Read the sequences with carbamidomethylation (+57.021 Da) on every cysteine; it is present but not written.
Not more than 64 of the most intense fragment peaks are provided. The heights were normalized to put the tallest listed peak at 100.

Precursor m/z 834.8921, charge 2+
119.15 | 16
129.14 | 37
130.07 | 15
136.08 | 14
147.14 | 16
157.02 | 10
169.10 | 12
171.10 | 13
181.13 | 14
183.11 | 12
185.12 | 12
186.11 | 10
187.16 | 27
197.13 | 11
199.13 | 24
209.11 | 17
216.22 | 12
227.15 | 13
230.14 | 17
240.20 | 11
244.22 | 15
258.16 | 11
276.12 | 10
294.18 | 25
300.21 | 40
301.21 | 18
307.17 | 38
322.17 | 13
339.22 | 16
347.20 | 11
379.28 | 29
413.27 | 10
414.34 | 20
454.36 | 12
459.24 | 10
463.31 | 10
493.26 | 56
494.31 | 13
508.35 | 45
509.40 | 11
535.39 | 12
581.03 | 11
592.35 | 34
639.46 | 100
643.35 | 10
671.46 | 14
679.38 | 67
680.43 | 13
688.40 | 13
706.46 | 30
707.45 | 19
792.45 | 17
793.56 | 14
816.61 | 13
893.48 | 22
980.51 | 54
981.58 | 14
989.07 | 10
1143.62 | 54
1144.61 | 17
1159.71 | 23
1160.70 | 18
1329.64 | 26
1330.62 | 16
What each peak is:
  129.14 y1-H2O
  136.08 immonium Y
  147.14 y1
  199.13 a2
  209.11 b2-H2O
  227.15 b2
  307.17 y2
  322.17 b3-H2O
  379.28 b4-H2O
  493.26 y4
  494.31 y4 iso1
  508.35 b5-H2O
  509.40 b5-H2O iso1
  592.35 y5
  679.38 y6
  680.43 y6 iso1
  792.45 y7
  893.48 y8
  980.51 y9
  981.58 y9 iso1
  1143.62 y10
  1144.61 y10 iso1
  1329.64 y12
  1330.62 y12 iso1
Possible sequences: {"EPIGEYSTISVGECK": 0.99}
Chemical formula: C71H113N17O27S
Calculated monoisotopic mass: 1667.7713 Da
Precursor error: -1.0 ppm
Bonds covered: 11 of 14
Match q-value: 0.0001
Protein's organism: Exaiptasia diaphana
Precursor neutral mass: 1667.770 Da
Order taken from the database: E1-P2, G4-E5, G12-E13

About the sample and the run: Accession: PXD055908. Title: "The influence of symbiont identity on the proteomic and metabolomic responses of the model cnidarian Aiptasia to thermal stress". Sample source (organism): Exaiptasia diaphana. Sample conditions: material: host tissue fraction (symbionts removed). Proteolytic enzyme: trypsin. Acquisition: HCD on Orbitrap Fusion Lumos. Low-resolution MS/MS; allow 0.5 m/z on fragment masses.